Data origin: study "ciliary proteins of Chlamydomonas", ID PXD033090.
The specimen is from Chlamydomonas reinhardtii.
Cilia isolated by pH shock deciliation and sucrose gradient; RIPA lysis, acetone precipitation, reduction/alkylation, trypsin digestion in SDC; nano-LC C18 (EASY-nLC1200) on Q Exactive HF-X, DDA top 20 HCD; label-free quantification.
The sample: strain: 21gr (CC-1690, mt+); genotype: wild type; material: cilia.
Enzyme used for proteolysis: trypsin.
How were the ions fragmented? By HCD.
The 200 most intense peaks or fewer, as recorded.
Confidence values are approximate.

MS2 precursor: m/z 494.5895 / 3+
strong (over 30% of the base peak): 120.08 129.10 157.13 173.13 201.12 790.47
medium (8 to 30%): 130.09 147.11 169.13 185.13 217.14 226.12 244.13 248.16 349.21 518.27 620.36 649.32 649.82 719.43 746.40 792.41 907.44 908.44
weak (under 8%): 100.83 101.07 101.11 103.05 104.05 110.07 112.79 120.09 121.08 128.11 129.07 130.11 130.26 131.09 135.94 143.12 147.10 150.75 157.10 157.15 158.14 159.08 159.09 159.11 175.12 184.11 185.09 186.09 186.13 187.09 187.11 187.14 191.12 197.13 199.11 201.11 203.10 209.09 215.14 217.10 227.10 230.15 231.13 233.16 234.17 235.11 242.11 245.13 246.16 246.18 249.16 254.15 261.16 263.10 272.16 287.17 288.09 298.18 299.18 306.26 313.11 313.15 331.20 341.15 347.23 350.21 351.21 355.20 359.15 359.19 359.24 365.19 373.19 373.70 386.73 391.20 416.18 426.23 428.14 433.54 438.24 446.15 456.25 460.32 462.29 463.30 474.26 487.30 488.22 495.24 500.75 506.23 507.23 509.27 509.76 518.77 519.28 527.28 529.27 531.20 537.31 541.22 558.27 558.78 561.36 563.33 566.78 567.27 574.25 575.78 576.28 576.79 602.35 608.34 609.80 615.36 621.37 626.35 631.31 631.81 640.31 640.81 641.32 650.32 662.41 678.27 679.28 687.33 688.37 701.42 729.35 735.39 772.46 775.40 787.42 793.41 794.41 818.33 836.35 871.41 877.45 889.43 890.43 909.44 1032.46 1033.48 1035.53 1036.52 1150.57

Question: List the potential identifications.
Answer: ALFDKDGDGTITTK
Confidence: 99%

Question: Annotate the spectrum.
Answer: 147.11 [y1], 248.16 [y2], 349.21 [y3], 462.29 [y4], 563.33 [y5], 620.36 [y6], 735.39 [y7], 792.41 [y8], 907.44 [y9], 1035.53 [y10], 518.27 [y10²⁺], 1150.57 [y11], 575.78 [y11²⁺], 649.32 [y12²⁺], 185.13 [b2], 567.27 [b11²⁺], 129.10 [y1-H2O], 130.09 [y1-NH3], 230.15 [y2-H2O], 231.13 [y2-NH3], 331.20 [y3-H2O], 602.35 [y6-H2O], 359.19 [y7-H2O²⁺], 889.43 [y9-H2O], 509.27 [y10-H2O²⁺], 509.76 [y10-NH3²⁺], 566.78 [y11-H2O²⁺], 640.31 [y12-H2O²⁺], 729.35 [b7-H2O], 558.27 [b11-H2O²⁺], 157.13 [a2], 159.08 [int. GT], 185.09 [int. TT-H2O], 187.14 [int. TI-CO], 197.13 [int. TI-H2O], 203.10 [int. TT], 215.14 [int. TI], 233.16 [int. LF-CO], 235.11 [int. FD-CO], 244.13 [int. DK], 254.15 [int. GTI-H2O], 261.16 [int. LF], 263.10 [int. FD], 272.16 [int. GTI], 359.15 [int. DKD], 391.20 [int. FDK], 416.18 [int. DKDG], 506.23 [int. FDKD], 101.11 [K immonium], 120.08 [F immonium], 121.08 [F immonium 13C], 130.11 [y1-H2O 13C], 131.09 [y1-NH3 13C], 158.14 [a2 13C], 186.13 [b2 13C], 234.17 [int. LF-CO 13C], 249.16 [y2 13C], 350.21 [y3 13C], 351.21 [y3 13C2], 463.30 [y4 13C], 507.23 [int. FDKD 13C], 518.77 [y10²⁺ 13C], 519.28 [y10²⁺ 13C2], 576.28 [y11²⁺ 13C], 576.79 [y11²⁺ 13C2], 621.37 [y6 13C], 640.81 [y12-H2O²⁺ 13C], 641.32 [y12-H2O²⁺ 13C2], 649.82 [y12²⁺ 13C], 650.32 [y12²⁺ 13C2], 793.41 [y8 13C], 890.43 [y9-H2O 13C], 908.44 [y9 13C], 909.44 [y9 13C2], 1036.52 [y10 13C]

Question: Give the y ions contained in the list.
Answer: y1, y2, y3, y4, y5, y6, y7, y8, y9, y10, y11 and y12.